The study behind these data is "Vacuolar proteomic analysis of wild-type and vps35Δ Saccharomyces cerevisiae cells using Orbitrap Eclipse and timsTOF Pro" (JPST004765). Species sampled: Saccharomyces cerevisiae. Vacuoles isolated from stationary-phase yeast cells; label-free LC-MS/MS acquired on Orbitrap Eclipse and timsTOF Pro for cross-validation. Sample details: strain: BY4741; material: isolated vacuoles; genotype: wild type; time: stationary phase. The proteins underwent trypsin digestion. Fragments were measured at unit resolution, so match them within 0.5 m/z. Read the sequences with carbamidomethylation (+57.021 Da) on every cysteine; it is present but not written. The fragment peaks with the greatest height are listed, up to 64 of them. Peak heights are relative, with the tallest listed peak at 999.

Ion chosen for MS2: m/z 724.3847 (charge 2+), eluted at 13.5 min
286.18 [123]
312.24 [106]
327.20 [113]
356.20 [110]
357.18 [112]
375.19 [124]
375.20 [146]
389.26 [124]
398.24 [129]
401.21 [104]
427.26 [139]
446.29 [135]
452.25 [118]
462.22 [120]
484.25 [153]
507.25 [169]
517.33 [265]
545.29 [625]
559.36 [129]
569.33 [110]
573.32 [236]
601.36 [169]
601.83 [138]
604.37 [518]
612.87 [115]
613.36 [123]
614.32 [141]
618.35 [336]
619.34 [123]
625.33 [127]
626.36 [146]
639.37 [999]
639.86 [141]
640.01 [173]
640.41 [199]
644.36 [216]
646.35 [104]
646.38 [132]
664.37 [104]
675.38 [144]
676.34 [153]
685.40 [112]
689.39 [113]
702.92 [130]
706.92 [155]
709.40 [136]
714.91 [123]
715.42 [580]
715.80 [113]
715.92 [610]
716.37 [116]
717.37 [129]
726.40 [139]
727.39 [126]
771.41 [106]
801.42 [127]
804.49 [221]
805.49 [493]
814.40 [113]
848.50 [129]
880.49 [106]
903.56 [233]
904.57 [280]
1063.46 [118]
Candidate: VATGSEVSLSVEAAK (confidence 90%)
PTMs: none; Formula: C61H106N16O24; Precursor error: -1.2 ppm; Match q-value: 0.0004; Protein: Transketolase 1 (TKL1, P23254); Protein positions: 560-574; Neutral mass: 1446.755 Da; Specificity: one end was not made by the enzyme
Marked peaks: 517.33 [y5], 604.37 [y6], 717.37 [y7], 804.49 [y8], 903.56 [y9], 452.25 [y9 2+], 639.37 [y13 2+], 545.29 [b6], 644.36 [b7], 401.21 [y4-NH3], 398.24 [b5-H2O], 626.36 [b7-H2O], 715.42 [precursor-H2O 2+]